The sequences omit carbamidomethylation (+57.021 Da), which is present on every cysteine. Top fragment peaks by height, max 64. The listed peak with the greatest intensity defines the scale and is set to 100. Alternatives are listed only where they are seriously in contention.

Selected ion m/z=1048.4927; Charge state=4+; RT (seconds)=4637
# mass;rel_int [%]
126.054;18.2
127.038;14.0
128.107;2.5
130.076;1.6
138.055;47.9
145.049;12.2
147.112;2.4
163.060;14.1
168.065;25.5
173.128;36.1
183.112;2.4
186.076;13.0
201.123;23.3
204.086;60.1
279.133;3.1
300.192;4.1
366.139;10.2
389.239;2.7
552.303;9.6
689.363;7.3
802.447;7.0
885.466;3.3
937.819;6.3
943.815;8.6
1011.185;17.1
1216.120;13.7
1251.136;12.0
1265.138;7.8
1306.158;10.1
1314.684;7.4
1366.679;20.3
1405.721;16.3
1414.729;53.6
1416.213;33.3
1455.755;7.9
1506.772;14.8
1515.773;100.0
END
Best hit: TVVTEAGNLLKDNATQEEILHYLEK, glycosylated (about 1362 Da of glycan, composition uncertain)
ID confidence: 90%
Alternatives: none found
Ion assignments: 204.086 is oxonium HexNAc, 1414.729 is Y0^2, 138.055 is oxonium HexNAc fragment, 173.128 is a2, 168.065 is oxonium HexNAc-2H2O, 201.123 is b2, 1011.185 is Y1^3, 186.076 is oxonium HexNAc-H2O, 366.139 is oxonium HexHexNAc, 1306.158 is y23-NH3^2, 552.303 is y4, 1455.755 is y12-H2O, 1265.138 is y22^2, 1314.684 is y23^2, 689.363 is y5, 802.447 is y6, 300.192 is b3, 885.466 is b9, 389.239 is y3, 147.112 is y1, 183.112 is b2-H2O

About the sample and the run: The analysed material came from Mus musculus. Urea lysis, DTT/IAM, trypsin bead digestion, desalting and TiO2 phosphopeptide enrichment on AssayMAP Bravo; nanoLC (90 min gradient) on Q Exactive Plus, data-dependent HCD. Experimental condition: material: neural stem cell line from fetal forebrain. The digesting enzyme was trypsin.